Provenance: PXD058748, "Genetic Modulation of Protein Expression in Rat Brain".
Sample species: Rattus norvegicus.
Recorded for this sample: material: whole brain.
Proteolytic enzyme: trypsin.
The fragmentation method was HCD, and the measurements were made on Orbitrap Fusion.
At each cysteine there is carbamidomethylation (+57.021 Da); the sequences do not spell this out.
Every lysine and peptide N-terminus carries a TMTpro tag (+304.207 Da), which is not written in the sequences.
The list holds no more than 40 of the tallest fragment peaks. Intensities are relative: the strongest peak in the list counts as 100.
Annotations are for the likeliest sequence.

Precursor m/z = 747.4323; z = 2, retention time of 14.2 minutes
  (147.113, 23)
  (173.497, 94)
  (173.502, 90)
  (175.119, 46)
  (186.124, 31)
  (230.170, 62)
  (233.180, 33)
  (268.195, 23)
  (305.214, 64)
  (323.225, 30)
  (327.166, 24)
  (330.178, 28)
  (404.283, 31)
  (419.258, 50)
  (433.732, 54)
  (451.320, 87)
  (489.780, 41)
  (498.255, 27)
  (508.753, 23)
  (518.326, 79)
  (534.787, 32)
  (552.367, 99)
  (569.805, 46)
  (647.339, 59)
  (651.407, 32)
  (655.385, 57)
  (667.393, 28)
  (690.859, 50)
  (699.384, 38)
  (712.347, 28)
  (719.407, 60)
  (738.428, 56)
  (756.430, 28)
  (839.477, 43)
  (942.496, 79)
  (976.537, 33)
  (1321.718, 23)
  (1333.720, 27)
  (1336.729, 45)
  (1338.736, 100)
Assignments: 305.214: whole tag, 419.258: b2, 451.320: y1, 518.326: b3, 552.367: y2, 655.385: b4, 667.393: y3, 738.428: y4, 756.430: b5, 839.477: y5, 942.496: b7, 976.537: y6
Ranked matches: {"GGVHTADTK": "secure"}
Formula: C52[13C]14H110N14[15N]4O20 | Precursor error: +0.4 ppm | Matched intensity: 37% | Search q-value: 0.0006 | Organism: Rattus norvegicus